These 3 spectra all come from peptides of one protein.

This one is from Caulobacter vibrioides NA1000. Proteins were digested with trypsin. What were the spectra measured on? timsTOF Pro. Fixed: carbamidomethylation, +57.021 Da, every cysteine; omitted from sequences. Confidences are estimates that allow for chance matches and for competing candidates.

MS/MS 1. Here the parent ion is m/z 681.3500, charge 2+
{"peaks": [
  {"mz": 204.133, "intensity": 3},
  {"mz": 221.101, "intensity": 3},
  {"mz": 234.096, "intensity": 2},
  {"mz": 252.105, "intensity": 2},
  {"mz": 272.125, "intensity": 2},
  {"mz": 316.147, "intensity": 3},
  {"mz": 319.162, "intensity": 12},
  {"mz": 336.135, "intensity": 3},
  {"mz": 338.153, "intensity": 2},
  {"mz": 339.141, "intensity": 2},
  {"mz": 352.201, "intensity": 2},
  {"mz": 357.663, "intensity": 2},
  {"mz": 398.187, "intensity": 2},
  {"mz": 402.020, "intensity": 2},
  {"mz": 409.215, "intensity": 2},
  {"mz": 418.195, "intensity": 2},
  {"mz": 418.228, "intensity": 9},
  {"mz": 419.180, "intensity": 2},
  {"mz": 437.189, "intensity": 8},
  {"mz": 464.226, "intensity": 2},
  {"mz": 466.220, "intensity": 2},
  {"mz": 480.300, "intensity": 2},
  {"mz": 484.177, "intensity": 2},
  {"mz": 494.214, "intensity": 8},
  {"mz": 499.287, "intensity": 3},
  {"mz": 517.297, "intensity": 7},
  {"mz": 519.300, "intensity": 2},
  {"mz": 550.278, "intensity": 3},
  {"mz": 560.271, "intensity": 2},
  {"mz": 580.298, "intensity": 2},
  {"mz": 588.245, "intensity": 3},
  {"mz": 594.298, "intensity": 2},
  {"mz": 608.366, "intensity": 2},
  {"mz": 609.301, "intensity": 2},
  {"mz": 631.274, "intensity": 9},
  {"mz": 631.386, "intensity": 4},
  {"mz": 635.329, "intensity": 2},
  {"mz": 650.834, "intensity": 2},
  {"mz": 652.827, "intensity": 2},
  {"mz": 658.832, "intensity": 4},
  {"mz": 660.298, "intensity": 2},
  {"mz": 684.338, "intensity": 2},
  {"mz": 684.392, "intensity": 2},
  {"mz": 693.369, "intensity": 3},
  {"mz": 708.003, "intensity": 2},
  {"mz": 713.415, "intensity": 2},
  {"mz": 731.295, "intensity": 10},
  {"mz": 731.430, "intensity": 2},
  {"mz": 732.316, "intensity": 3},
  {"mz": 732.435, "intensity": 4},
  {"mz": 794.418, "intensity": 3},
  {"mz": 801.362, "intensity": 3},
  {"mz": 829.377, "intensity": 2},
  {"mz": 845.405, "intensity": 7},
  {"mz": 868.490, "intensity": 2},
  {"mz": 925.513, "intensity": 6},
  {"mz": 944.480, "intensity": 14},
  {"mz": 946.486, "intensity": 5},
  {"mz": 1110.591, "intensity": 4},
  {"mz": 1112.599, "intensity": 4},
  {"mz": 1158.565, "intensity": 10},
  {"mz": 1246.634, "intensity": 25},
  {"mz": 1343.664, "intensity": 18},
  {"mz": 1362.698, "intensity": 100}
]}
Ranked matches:
1. GGHNAGHTLVVDGK (0.99)
Peak assignments: 204.13 (y2+) | 319.16 (y3+) | 418.23 (y4+) | 517.30 (y5+) | 731.43 (y7+) | 868.49 (y8+) | 925.51 (y9+) | 1110.59 (y11+) | 652.83 (y13++) | 252.11 (b3+) | 437.19 (b5+) | 494.21 (b6+) | 631.27 (b7+) | 732.32 (b8+) | 845.41 (b9+) | 944.48 (b10+) | 1158.57 (b12+) | 499.29 (y5-H2O+) | 713.42 (y7-H2O+) | 234.10 (b3-H2O+) | 419.18 (b5-H2O+) | 357.66 (b8-H2O++) | 464.23 (b10-NH3++) | 272.13 (internal VDG) | 352.20 (internal HTL)

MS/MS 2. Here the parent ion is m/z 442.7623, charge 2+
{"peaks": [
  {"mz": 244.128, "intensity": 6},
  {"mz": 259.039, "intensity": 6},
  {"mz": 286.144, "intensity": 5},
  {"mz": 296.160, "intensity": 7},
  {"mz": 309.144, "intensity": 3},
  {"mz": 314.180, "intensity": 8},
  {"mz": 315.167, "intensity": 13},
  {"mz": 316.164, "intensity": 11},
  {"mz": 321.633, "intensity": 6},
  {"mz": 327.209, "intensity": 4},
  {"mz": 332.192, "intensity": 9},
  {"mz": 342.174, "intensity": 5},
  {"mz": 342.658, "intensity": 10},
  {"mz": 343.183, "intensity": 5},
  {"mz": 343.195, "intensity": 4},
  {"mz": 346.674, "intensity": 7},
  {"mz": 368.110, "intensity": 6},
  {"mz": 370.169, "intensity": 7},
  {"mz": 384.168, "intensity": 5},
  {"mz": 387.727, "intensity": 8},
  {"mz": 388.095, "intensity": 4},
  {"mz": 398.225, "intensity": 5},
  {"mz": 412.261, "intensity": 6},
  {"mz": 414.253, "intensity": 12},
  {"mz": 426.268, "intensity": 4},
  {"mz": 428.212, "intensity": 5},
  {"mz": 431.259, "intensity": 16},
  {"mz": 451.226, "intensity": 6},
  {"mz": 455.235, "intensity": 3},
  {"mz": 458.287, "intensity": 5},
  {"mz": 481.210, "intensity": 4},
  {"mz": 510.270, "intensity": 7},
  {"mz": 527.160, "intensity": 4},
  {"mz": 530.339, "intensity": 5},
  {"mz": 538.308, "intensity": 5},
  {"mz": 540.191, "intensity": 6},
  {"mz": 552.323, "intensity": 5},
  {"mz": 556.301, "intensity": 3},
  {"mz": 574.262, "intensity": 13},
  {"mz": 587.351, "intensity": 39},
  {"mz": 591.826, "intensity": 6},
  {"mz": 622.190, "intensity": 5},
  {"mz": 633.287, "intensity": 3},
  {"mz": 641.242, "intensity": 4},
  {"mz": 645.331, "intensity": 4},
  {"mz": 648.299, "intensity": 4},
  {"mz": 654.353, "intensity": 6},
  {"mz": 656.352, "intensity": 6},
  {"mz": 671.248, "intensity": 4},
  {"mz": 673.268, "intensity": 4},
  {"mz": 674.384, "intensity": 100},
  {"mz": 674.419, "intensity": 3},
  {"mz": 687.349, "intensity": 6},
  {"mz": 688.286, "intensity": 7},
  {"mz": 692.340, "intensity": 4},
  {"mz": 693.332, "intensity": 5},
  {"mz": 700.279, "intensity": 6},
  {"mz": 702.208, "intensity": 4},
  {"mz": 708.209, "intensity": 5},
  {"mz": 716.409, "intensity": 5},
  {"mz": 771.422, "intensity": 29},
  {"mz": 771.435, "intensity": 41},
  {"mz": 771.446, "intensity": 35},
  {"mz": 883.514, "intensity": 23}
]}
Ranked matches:
1. LPSGVVQGK (0.99)
Peak assignments: 332.19 (y3+) | 431.26 (y4+) | 587.35 (y6+) | 674.38 (y7+) | 771.44 (y8+) | 314.18 (y3-H2O+) | 315.17 (y3-NH3+) | 244.13 (internal SGV) | 343.20 (internal SGVV)

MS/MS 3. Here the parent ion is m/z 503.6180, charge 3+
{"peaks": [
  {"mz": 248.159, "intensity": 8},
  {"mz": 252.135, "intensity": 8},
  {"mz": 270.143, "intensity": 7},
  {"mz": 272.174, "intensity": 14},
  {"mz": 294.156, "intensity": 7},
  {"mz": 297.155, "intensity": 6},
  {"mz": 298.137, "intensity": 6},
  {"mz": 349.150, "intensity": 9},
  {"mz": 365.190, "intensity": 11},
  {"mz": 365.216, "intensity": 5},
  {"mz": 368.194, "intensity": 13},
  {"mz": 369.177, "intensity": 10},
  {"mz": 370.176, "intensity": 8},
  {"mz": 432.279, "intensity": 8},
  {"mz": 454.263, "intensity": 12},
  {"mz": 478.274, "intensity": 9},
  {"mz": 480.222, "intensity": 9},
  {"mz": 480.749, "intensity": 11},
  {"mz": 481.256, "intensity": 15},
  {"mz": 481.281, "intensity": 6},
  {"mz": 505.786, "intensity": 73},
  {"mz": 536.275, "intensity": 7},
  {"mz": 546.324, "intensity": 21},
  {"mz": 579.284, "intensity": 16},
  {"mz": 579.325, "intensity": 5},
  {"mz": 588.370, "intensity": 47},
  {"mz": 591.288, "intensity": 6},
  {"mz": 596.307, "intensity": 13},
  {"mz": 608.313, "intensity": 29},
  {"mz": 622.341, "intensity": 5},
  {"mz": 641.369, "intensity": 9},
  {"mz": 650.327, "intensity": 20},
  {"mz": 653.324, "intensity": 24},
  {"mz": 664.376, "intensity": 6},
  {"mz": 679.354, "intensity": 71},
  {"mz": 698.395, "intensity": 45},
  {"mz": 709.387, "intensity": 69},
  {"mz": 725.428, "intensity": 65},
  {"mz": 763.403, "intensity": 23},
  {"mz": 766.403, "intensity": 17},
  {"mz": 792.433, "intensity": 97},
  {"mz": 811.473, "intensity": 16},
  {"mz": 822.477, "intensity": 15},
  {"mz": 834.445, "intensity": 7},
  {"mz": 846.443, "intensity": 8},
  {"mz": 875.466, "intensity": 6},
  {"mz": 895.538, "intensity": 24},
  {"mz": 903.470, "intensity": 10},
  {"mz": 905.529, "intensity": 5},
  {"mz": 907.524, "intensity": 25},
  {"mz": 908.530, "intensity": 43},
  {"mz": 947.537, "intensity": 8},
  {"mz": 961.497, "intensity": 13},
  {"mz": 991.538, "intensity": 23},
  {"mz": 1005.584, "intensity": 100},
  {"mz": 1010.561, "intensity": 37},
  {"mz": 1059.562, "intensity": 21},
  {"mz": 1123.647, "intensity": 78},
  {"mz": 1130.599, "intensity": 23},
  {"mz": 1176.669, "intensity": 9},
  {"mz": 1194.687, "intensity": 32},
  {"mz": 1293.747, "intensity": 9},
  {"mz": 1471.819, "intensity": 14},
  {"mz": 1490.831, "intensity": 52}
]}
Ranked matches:
1. QSVAIN[+0.9840]GIHGVALTK (0.99)
Peak assignments: 248.16 (y2+) | 432.28 (y4+) | 588.37 (y6+) | 725.43 (y7+) | 895.54 (y9+) | 1010.56 (y10+) | 505.79 (y10++) | 1123.65 (y11+) | 1194.69 (y12+) | 1293.75 (y13+) | 1176.67 (y12-H2O+) | 297.16 (b3-H2O+) | 298.14 (b3-NH3+) | 368.19 (b4-H2O+) | 369.18 (b4-NH3+) | 481.28 (b5-H2O+) | 596.31 (b6-H2O+) | 653.32 (b7-H2O+) | 766.40 (b8-H2O+) | 903.47 (b9-H2O+) | 480.75 (b10-H2O++) | 1059.56 (b11-H2O+) | 1130.60 (b12-H2O+) | 622.34 (b13-H2O++) | 294.16 (internal HGV) | 365.19 (internal GIHG)

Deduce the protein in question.
Adenylosuccinate synthetase (purA, B8H3C9).

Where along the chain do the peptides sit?
GGHNAGHTLVVDGK (35-48), LPSGVVQGK (55-63), QSVAINGIHGVALTK (315-329).

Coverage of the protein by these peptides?
Covered: 38 of 428 residues = 9%.